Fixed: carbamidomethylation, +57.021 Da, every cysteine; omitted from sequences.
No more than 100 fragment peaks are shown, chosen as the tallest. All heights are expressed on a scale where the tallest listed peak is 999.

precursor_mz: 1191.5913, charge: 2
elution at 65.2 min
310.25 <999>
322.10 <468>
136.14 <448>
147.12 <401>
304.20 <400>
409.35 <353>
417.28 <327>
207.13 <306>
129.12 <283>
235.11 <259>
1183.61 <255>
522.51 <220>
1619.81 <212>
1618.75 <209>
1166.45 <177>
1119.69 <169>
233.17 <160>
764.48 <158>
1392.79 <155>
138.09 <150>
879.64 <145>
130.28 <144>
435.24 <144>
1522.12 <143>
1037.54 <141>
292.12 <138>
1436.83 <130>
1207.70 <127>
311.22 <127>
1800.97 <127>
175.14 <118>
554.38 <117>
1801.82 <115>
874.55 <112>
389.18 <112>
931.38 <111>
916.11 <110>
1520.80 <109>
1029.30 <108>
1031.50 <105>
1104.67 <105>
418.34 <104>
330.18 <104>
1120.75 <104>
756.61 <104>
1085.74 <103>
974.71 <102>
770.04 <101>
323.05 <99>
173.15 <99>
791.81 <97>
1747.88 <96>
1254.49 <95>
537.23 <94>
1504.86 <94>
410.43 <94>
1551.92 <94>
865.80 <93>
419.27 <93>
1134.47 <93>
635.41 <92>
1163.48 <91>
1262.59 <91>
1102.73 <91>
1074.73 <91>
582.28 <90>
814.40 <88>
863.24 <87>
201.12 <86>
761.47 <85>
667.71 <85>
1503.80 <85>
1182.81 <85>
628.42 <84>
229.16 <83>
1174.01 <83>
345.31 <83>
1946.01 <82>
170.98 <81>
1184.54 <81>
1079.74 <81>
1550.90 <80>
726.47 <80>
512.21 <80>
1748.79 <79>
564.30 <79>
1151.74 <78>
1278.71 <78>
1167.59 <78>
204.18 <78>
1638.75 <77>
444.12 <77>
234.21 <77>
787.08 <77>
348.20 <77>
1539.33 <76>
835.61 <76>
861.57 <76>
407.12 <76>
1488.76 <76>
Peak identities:
147.12  y(1)+ +K
310.25  y(2)+ +Y
409.35  y(3)+ +V
635.41  y(5)+ +LL
764.48  y(6)+ +E
879.64  y(7)+ +N[+0.9840]
1207.70  y(10)+ +GRD
1436.83  y(12)+ +TQ
1550.90  y(13)+ +N
1800.97  y(15)+ +SY
974.71  y(16)++ +F
1074.73  y(18)++ +SL
235.11  b(2)+ +AY
322.10  b(3)+ +S
435.24  b(4)+ +L
582.28  b(5)+ +F
1503.80  b(13)+
1618.75  b(14)+ +N[+0.9840]
1747.88  b(15)+ +E
874.55  b(15)++
129.12  y(1)-H2O+
292.12  y(2)-H2O+
861.57  y(7)-H2O+
304.20  b(3)-H2O+
417.28  b(4)-H2O+
564.30  b(5)-H2O+
814.40  b(7)-H2O+
207.13  a(2)+
407.12  a(4)+
554.38  a(5)+
1182.81  parent-H2O++
136.14  imm Y
410.43  y(3)+ M+1
418.34  b(4)-H2O+ M+1
1504.86  b(13)+ M+1
1551.92  y(13)+ M+1
1619.81  b(14)+ M+1
1748.79  b(15)+ M+1
1801.82  y(15)+ M+1
Top hit: AYSLFSYNTQGRDN[+0.9840]ELLVYK - 90%
Chemical formula: C108H160N26O35; Explained intensity: 54%; Bond coverage: 13 of 19; Protein match: Serum amyloid P-component (APCS, P02743); Location: 65-84; Protein's organism: Homo sapiens; Measured neutral mass: 2381.168 Da; Order not shown by the fragments: A1-Y2, S6-Y7, T9-Q10, G11-D13

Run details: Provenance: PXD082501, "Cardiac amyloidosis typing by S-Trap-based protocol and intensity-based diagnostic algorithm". This one is from Homo sapiens. Experimental condition: material: endomyocardial biopsy, amyloid-rich microdissected area; clinical group: cardiac amyloidosis; extract: S-Trap tryptic digest. The enzyme used for digestion was trypsin. The spectra come from Orbitrap Fusion, and fragmentation was by HCD. Low-resolution MS/MS; allow 0.5 m/z on fragment masses.